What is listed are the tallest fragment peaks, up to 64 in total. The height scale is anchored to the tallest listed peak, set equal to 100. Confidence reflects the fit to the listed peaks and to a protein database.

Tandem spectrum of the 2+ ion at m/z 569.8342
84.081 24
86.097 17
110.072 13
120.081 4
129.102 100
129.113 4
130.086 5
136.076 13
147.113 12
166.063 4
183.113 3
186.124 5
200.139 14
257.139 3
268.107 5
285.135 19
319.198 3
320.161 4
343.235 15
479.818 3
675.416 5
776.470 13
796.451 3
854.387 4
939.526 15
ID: AKYTFGKPVK (prob. 0.99)
Modifications: none
Elemental formula: C55H87N13O13
Calculated monoisotopic mass: 1137.6546 Da
Precursor error: -0.7 ppm
Share of listed intensity explained: 73%
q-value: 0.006
Measured neutral mass: 1137.654 Da
Stretches of unproven order: A1-K2, F5-K7, P8-V9
What each peak is: 84.081 imm. K-17, 120.081 imm. F, 129.102 y1-18, 130.086 y1-17, 136.076 imm. Y, 147.113 y1, 183.113 b2-17, 200.139 b2, 343.235 y3, 675.416 y6, 776.470 y7, 796.451 b7, 939.526 y8

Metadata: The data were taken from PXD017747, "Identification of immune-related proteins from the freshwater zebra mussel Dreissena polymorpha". Origin (species): Dreissena polymorpha. Proteins were cut into peptides with trypsin. Source instrument: Q Exactive HF.